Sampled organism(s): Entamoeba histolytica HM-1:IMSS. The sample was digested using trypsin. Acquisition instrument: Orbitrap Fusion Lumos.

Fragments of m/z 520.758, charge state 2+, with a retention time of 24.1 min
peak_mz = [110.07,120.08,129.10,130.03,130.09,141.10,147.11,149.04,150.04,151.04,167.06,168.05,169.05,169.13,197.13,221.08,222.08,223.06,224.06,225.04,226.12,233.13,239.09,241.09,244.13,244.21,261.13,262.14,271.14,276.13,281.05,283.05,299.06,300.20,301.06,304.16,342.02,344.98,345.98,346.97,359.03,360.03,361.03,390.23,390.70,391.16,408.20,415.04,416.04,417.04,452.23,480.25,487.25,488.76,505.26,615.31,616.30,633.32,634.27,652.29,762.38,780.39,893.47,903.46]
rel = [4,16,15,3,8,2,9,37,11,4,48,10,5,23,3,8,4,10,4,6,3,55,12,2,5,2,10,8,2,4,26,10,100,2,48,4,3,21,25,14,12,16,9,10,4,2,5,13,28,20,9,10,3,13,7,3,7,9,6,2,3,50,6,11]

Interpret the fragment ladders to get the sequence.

The precursor is at m/z 520.758, its charge is 2+, and its neutral mass is 1039.501 Da.

y series, read from the C-terminus, starting from water plus a proton (19.018):
y1 147.11: +128.09 = K
y2 262.14: +115.03 = D
y3 390.23: +128.09 = K
y4 505.26: +115.03 = D
y5 633.32: +128.06 = Q
y6 780.39: +147.07 = F
y7 893.47: +113.08 = L/I
Difference between MH+ and the last y ion: 147.04 = M(+15.99)

Start at 1.007 (a proton) and follow the b series from the N-terminus:
b2 261.13: +260.12 = maybe L/I + M(+15.99), or P + Y; order not shown
b3 408.20: +147.07 = F

Peptide: M(ox)IFQDKDK | calculated mass: 1039.501 Da. The ladders do not distinguish L from I.

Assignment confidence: confident, 99%
Annotated peaks:
147.11,y1 +K
262.14,y2 +D
390.23,y3 +K
505.26,y4 +D
633.32,y5 +Q
780.39,y6 +F
390.70,y6²⁺
893.47,y7 +I
261.13,b2 +M(ox)I
408.20,b3 +F
129.10,y1-H2O
130.09,y1-NH3
244.13,y2-H2O
487.25,y4-H2O
615.31,y5-H2O
616.30,y5-NH3
762.38,y6-H2O
197.13,b2-CH4SO
233.13,a2
488.76,prec-CH4SO²⁺
391.16,int. FQD
120.08,imm(F)